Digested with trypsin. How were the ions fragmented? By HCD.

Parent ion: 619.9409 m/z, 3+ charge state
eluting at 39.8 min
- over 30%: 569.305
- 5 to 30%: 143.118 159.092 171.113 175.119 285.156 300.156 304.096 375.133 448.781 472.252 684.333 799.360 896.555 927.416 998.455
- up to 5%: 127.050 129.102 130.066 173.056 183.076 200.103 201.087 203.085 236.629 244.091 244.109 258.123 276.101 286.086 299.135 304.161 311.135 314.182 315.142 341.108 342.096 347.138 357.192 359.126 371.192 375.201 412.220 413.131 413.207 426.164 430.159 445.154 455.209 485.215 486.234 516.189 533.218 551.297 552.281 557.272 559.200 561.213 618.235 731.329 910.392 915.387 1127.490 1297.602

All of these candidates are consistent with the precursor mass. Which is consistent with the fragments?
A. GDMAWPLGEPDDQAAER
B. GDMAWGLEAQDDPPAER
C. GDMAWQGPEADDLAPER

It's B: GDMAWGLEAQDDPPAER.

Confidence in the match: 0.99
Peaks accounted for: y1 = 175.119 | y2 = 304.161 | y3 = 375.201 | y4 = 472.252 | y4^2 = 236.629 | y5 = 569.305 | y5^2 = 285.156 | y6 = 684.333 | y7 = 799.360 | y8 = 927.416 | y9 = 998.455 | y10 = 1127.490 | y12 = 1297.602 | b2 = 173.056 | b3 = 304.096 | b4 = 375.133 | b5 = 561.213 | b6 = 618.235 | y3-18 = 357.192 | y5-18 = 551.297 | y5-17 = 552.281 | y8-17 = 910.392 | y8-18^2 = 455.209 | b3-18 = 286.086 | a3 = 276.101 | a4 = 347.138 | a5 = 533.218 | int. GL-28 = 143.118 | int. GL = 171.113 | int. EA-18 = 183.076 | int. AQ = 200.103 | int. EA = 201.087 | int. MA = 203.085 | int. QD = 244.091 | int. WG = 244.109 | int. AW = 258.123 | int. GLE = 300.156 | int. GLEA = 371.192 | int. AQDD = 430.159 | int. WGLE = 486.234 | immonium W = 159.092